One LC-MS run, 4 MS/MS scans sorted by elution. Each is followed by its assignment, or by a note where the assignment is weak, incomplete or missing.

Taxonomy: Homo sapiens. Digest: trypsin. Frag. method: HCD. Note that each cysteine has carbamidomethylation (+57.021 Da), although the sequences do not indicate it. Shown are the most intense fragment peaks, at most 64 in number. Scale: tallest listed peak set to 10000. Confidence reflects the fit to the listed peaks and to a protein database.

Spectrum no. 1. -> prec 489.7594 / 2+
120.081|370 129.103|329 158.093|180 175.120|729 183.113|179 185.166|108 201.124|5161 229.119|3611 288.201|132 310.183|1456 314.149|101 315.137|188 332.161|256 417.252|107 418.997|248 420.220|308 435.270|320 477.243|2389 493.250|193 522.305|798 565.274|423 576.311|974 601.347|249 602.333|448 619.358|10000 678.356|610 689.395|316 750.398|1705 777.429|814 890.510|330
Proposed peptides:
- N(deam)LMPSFIR: very high, 99%
Formula: C44H71N11O12S; Precursor error: +3.9 ppm; Share of listed intensity explained: 77%; Cleavages seen: 6 of 7; Protein's organism: Homo sapiens; Residues whose order the peaks leave open: N1-L2
Fragment assignments:
  120.081 imm(F)
  158.093 y1-NH3
  175.120 y1
  201.124 a2
  229.119 b2
  288.201 y2
  310.183 y5++
  332.161 a3
  435.270 y3
  522.305 y4
  601.347 y5-H2O
  602.333 y5-NH3
  619.358 y5
  750.398 y6

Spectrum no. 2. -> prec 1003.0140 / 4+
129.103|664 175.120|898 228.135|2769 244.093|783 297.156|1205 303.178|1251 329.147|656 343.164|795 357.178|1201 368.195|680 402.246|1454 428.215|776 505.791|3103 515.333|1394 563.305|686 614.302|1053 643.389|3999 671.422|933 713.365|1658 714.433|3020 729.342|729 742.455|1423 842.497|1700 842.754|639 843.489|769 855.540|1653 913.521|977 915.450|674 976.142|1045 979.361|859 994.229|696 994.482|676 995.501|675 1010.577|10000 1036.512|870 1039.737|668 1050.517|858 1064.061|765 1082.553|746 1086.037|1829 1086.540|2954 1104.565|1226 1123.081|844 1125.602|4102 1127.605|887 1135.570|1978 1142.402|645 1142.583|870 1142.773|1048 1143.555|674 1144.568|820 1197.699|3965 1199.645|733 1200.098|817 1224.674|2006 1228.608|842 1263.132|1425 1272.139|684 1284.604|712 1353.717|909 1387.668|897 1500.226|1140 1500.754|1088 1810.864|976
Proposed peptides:
- VQEAWVPSQDTHHTQELLAVQGSLEVDPAQAGALVQR at M+1: low, 50%
- VQEAWVPSQDTHHTQELLAVQ(deam)GSLEVDPAQAGALVQR: very low, 35%
Protein's organism: Homo sapiens
Fragment assignments under the best match:
  175.120 y1
  228.135 b2
  244.093 int. QD
  297.156 int. PAQ
  303.178 y2
  329.147 int. QEA
  357.178 b3
  368.195 int. PAQA
  402.246 y3
  428.215 b4
  505.791 y10++
  515.333 y4
  563.305 y11++
  614.302 b5
  643.389 y6
  713.365 b6
  714.433 y7
  842.497 y8
  913.521 y9
  1010.577 y10
  1050.517 b18++
  1086.037 b19++
  1086.540 b19++ iso1
  1125.602 y11
  1135.570 b20++
  1224.674 y12
  1353.717 y13

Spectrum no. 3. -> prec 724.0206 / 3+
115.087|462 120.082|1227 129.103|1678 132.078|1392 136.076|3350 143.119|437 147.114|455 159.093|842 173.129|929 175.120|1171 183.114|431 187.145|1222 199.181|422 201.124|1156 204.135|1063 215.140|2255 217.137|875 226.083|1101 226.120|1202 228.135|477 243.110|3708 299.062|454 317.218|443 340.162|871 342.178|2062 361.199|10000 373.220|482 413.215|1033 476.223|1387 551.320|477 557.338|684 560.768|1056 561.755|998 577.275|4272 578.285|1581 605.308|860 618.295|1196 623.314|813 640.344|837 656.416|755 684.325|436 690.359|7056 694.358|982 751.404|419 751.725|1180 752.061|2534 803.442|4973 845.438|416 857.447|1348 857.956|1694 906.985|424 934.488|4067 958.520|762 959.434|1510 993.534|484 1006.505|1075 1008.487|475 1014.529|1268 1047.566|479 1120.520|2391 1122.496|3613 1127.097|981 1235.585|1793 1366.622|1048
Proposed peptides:
- VTEENKEEYIMLLTDWR at M+1: high, 90%
Formula: C96H149N23O32S; Share of listed intensity explained: 56%; Cleavages seen: 10 of 16; Protein's organism: Homo sapiens; Residues whose order the peaks leave open: V1-T2, E3-E8
Fragment assignments:
  136.076 imm(Y)
  159.093 imm(W)
  173.129 a2
  175.120 y1
  183.114 b2-H2O
  187.145 int. LT-CO
  201.124 b2
  215.140 int. LT
  361.199 y2
  476.223 y3
  561.755 b9++
  577.275 y4
  618.295 b10++
  684.325 b6-NH3
  690.359 y5
  803.442 y6
  934.488 y7
  959.434 b8
  1047.566 y8
  1122.496 b9
  1235.585 b10
  1366.622 b11

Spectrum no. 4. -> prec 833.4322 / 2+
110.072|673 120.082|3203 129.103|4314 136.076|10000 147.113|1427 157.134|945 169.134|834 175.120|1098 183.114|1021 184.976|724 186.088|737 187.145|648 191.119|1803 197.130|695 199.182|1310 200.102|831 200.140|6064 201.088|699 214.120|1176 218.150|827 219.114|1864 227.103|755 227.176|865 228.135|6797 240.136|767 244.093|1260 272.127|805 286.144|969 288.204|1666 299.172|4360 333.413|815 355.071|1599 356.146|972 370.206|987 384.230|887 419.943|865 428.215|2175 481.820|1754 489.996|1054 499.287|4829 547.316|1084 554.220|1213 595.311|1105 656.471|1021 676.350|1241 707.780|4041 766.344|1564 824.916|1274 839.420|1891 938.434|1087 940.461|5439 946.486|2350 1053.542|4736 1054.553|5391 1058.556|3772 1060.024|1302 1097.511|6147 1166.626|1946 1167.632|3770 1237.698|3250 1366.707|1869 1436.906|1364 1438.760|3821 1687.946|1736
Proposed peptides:
- NLAEALLTYETLDAK at M+1: high, 90%
Formula: C74H121N17O26; Share of listed intensity explained: 47%; Cleavages seen: 11 of 14; Protein's organism: Homo sapiens; Residues whose order the peaks leave open: N1-L2, T11-D13
Fragment assignments:
  129.103 y1-H2O
  136.076 imm(Y)
  147.113 y1
  200.140 a2
  218.150 y2
  228.135 b2
  272.127 int. AEA
  299.172 b3
  428.215 b4
  547.316 y5
  595.311 b6-NH3
  676.350 y6
  839.420 y7
  940.461 y8
  1053.542 y9
  1054.553 y9 iso1
  1166.626 y10
  1167.632 y10 iso1
  1366.707 y12